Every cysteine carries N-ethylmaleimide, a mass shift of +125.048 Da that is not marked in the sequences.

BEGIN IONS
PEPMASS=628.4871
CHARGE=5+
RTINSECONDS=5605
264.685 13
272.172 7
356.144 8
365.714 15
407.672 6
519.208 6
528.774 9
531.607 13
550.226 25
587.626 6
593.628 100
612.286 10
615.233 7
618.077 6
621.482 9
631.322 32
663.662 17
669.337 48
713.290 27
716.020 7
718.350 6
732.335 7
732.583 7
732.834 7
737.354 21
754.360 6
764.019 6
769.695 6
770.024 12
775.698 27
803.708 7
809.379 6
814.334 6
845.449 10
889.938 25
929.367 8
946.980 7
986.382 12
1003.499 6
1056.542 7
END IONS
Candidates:
  GHPEEYTDGM[+15.9949]NLGEERFDSIDSDKKPR, probability 99%
Mods: oxidation on M10 | Bonds covered: 13 of 26 | Organism: Drosophila melanogaster | Order taken from the database: G1-E5, G13-E14, E15-I20, S22-D23, P26-R27
Peak labels:
- 272.172: y2 +PR
- 264.685: y4^2+ +KK
- 365.714: y6^2+ +SD
- 845.449: y7 +D
- 531.607: y13^3+
- 889.938: y15^2+ +GE
- 593.628: y15^3+
- 631.322: y16^3+ +L
- 1003.499: y17^2+ +N
- 669.337: y17^3+
- 718.350: y18^3+ +M[+15.9949]
- 737.354: y19^3+ +G
- 775.698: y20^3+ +D
- 809.379: y21^3+ +T
- 550.226: b5
- 713.290: b6 +Y
- 814.334: b7 +T
- 407.672: b7^2+
- 929.367: b8 +D
- 986.382: b9 +G
- 615.233: b11-H2O^2+
- 356.144: internal-PEE
- 519.208: internal-PEEY

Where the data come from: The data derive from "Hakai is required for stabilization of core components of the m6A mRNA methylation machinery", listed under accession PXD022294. The sample was obtained from Drosophila melanogaster. Conditions of this sample: strain: S2R+; material: cells; genotype: control knockdown (lacZ dsRNA). Digested with trypsin. MS instrument: Q Exactive Plus | fragmentation: HCD.